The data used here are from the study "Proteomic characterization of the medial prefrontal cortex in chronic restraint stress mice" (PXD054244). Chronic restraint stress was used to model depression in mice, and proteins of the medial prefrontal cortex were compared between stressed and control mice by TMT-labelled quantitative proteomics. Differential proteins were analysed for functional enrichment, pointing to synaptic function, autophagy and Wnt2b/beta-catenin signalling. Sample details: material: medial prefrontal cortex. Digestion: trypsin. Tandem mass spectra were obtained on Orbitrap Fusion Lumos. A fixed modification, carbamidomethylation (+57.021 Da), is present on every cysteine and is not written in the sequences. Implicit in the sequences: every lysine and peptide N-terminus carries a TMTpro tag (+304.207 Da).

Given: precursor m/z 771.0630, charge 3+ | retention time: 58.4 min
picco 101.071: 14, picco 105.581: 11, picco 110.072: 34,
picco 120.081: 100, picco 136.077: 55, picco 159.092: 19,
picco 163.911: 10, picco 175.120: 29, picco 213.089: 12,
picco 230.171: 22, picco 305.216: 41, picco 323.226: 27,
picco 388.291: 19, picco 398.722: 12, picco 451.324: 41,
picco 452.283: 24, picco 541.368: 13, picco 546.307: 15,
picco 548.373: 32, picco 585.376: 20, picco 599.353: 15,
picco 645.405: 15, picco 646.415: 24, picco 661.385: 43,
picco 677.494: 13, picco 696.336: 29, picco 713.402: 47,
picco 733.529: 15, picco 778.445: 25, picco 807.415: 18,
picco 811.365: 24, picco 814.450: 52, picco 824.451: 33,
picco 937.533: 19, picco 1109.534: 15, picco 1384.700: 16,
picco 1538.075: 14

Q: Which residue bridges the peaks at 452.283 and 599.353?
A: The gap comes to 147.070. The residue that fits is phenylalanine (F), residue mass 147.068.

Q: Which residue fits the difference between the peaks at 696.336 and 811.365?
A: They sit 115.029 apart, and that matches aspartate (D) (residue mass 115.027).

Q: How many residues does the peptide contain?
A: Residue count: 17.

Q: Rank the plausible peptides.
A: FFNTLAGFANIDQETYR
ID confidence: 0.99
Competing matches: none

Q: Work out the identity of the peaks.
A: y1 at 175.120, y5 at 696.336, y6 at 811.365, y9 at 1109.534, b1 at 452.283, b2 at 599.353, b3 at 713.402, b4 at 814.450, imm. Q at 101.071, imm. F at 120.081, imm. Y at 136.077, whole tag at 305.216

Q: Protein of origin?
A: Protein-tyrosine kinase 2-beta (Ptk2b, Q9QVP9), residues 250 to 266.

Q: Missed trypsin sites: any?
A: None were missed.

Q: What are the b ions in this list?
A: b1, b2, b3 and b4.

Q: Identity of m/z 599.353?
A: Peak at m/z 599.353, assigned b2: the first 2 residues (FF), charge 1+.